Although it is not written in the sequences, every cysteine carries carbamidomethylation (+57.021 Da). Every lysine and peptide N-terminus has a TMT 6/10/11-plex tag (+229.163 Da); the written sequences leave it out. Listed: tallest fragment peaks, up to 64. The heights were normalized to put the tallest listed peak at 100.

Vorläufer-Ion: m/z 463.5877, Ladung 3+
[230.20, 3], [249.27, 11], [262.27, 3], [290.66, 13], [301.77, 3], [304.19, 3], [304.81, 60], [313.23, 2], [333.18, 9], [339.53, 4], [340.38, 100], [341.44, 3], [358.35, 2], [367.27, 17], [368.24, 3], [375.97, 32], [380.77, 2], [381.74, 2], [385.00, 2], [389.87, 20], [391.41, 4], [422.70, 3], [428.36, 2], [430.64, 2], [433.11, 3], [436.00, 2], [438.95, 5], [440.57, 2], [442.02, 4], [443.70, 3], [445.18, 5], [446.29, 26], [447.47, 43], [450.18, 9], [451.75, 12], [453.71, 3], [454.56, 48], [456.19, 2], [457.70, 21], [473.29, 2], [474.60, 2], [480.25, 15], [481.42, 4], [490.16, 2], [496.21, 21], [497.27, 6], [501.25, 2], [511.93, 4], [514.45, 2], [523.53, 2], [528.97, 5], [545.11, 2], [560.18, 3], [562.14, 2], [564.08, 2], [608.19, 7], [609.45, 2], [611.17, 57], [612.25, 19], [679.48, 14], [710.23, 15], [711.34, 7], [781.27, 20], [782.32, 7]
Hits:
#1 HLQAVDYASR (99%)
Monoisotopic mass: 1387.7411 Da
Explained intensity: 69%
Bonds covered: 7 of 9
Source protein: Synaptic vesicle glycoprotein 2A (SV2A, Q7L0J3)
Position in protein: 474-483
Order not shown by the fragments: A8-R10
Peak identities:
* 340.38 = b4++
* 304.81 = b3++
* 611.17 = y5+
* 447.47 = b6++
* 446.29 = y8-H2O++
* 496.21 = y4+
* 457.70 = prec-H2O+++
* 781.27 = y7+
* 389.87 = b5++
* 612.25 = y5+ iso1
* 367.27 = b1+
* 710.23 = y6+
* 480.25 = b2+
* 679.48 = b4+
* 333.18 = y3+
* 711.34 = y6+ iso1
* 782.32 = y7+ iso1
* 497.27 = y4+ iso1
* 528.97 = b7++
* 481.42 = b2+ iso1
* 511.93 = y9++
* 368.24 = b1+ iso1

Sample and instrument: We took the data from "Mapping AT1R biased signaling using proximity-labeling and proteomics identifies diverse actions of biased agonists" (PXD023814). The material is from Homo sapiens. Doxycycline-induced AT1R-APEX cells, biotin-phenol/H2O2 labeling, TCA precipitation, streptavidin enrichment, LysC/trypsin on-bead digestion, SL-TMT labeling and pooling, Sep-Pak C18; Orbitrap Fusion / Fusion Lumos LC-MS/MS. Sample conditions: material: cells (streptavidin-enriched proximity-labeled proteins); genotype: doxycycline-inducible AT1R-APEX overexpression; extract: biotin-streptavidin enrichment; method: TMT multiplexed labeling, Orbitrap. Digested with trypsin. These are CID spectra. MS2 resolution: low (0.5 m/z tolerance).